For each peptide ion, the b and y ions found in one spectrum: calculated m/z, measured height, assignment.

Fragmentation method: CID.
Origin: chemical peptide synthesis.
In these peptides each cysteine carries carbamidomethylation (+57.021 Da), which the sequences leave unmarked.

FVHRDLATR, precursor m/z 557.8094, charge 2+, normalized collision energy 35
175.119 100 "y_1"
230.648 1 "y_4^2"
247.144 21 "b_2"
276.167 27 "y_2"
288.161 1 "y_5^2"
328.169 4 "b_5^2"
347.204 41 "y_3"
366.212 39 "y_6^2"
384.203 91 "b_3"
420.230 18 "b_7^2"
434.741 79 "y_7^2"
460.288 999 "y_4"
470.754 65 "b_8^2"
484.275 27 "y_8^2"
540.304 359 "b_4"
575.315 179 "y_5"
655.331 895 "b_5"
731.416 12 "y_6"
768.415 46 "b_6"
839.452 81 "b_7"
868.475 12 "y_7"
940.500 88 "b_8"
967.543 2 "y_8"

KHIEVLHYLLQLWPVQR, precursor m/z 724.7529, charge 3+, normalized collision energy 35
250.153 7 "y_4^2"
266.161 23 "b_2"
303.178 18 "y_2"
304.182 9 "b_5^2"
343.193 22 "y_5^2"
379.245 21 "b_3"
402.246 21 "y_3"
429.253 38 "b_7^2"
463.764 26 "y_7^2"
499.299 932 "y_4"
508.288 27 "b_4"
510.785 132 "b_8^2"
520.306 16 "y_8^2"
567.327 295 "b_9^2"
607.356 56 "b_5"
623.869 289 "b_10^2"
658.380 66 "y_10^2"
685.378 728 "y_5"
687.898 540 "b_11^2"
726.909 2 "y_11^2"
744.440 936 "b_12^2"
783.451 37 "y_12^2"
798.462 274 "y_6"
837.480 999 "b_13^2"
857.499 64 "b_7"
886.006 37 "b_14^2"
897.507 59 "y_14^2"
926.521 245 "y_7"
935.541 54 "b_15^2"
954.049 121 "y_15^2"
999.570 89 "b_16^2"
1020.562 16 "b_8"
1039.605 132 "y_8"
1133.647 34 "b_9"
1152.689 38 "y_9"
1246.731 42 "b_10"
1315.752 12 "y_10"
1374.789 9 "b_11"
1452.811 2 "y_11"
1673.953 3 "b_13"

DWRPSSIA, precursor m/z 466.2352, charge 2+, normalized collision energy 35
203.139 61 "y_2"
278.137 2 "b_4^2"
290.171 13 "y_3"
302.114 88 "b_2"
315.682 1 "y_6^2"
321.653 25 "b_5^2"
365.169 24 "b_6^2"
377.203 5 "y_4"
421.711 999 "b_7^2"
458.215 307 "b_3"
474.256 167 "y_5"
555.267 5 "b_4"
630.357 180 "y_6"
642.299 33 "b_5"
729.331 232 "b_6"
816.436 1 "y_7"
842.416 192 "b_7"